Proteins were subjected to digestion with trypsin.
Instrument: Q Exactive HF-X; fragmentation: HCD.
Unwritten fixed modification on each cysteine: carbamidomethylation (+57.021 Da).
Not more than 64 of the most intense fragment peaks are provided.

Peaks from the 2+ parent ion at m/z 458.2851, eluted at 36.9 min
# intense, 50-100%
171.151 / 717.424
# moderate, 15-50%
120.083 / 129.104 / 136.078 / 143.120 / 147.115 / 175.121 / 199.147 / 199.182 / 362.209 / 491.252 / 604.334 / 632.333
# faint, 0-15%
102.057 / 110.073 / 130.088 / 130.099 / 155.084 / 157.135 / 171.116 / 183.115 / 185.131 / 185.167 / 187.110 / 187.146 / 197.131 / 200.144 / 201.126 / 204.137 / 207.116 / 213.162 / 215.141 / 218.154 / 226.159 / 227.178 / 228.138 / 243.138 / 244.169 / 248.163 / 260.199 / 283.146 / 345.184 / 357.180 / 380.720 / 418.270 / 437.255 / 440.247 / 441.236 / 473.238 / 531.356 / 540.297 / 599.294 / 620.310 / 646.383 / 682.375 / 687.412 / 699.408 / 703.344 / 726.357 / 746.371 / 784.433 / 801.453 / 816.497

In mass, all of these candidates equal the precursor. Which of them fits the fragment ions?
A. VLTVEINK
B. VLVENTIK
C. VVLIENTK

Option C: VVLIENTK. A count of matched b and y ions gives 3 for A, 5 for B and 8 for C.

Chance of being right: 99%
Peaks accounted for: 171.151 (a2); 717.424 (y6); 129.104 (y1-H2O); 199.147 (b2); 604.334 (y5); 491.252 (y4); 147.115 (y1); 199.182 (LI-CO internal); 362.209 (y3); 185.167 (VL-CO internal); 130.088 (y1-NH3); 816.497 (y7); 227.178 (LI internal); 248.163 (y2); 473.238 (y4-H2O); 213.162 (VL internal); 215.141 (IE-CO internal); 102.057 (imm E); 345.184 (y3-NH3); 357.180 (IEN internal); 243.138 (IE internal); 699.408 (y6-H2O)